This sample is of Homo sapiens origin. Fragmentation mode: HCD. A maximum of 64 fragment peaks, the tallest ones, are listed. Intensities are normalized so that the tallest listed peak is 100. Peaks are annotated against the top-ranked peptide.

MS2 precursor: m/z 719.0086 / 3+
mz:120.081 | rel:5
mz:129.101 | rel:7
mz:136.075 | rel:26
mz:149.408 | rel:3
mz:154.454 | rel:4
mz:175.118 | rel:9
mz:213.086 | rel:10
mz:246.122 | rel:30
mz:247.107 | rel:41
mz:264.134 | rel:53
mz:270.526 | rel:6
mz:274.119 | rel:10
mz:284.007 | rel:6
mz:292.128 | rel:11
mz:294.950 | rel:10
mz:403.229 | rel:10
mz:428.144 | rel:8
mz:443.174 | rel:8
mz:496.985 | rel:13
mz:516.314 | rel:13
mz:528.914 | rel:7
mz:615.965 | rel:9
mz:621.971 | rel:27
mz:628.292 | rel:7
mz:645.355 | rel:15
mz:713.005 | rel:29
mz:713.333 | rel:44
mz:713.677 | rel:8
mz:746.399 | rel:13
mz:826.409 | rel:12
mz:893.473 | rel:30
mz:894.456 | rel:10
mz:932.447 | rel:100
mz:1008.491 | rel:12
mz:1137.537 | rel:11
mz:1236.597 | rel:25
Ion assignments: y1 +R at 175.118 | y3 +VE at 403.229 | y4 +L at 516.314 | y5 +E at 645.355 | y6 +T at 746.399 | y7 +F at 893.473 | y8 +D at 1008.491 | y9 +E at 1137.537 | y10 +V at 1236.597 | y14^2 at 826.409 | y16^2 +PD at 932.447 | y16^3 at 621.971 | b2 +QY at 292.128 | b2-H2O at 274.119 | a2 at 264.134 | parent-H2O^3 at 713.005 | parent-NH3^3 at 713.333 | internal PD at 213.086 | internal PDTE at 443.174 | internal PDTEGK at 628.292 | imm F at 120.081 | imm Y at 136.075
Possible peptides:
1) QYPDTEGKVEDFTELVER (confidence 99%)
Modifications: none
Formula: C94H143N23O35
Calculated mass: 2154.0117 Da
Mass error: -3.6 ppm
Backbone bonds with an ion: 11 of 17
Stretches of unproven order: Q1-Y2, P3-D4, T5-K8, V16-E17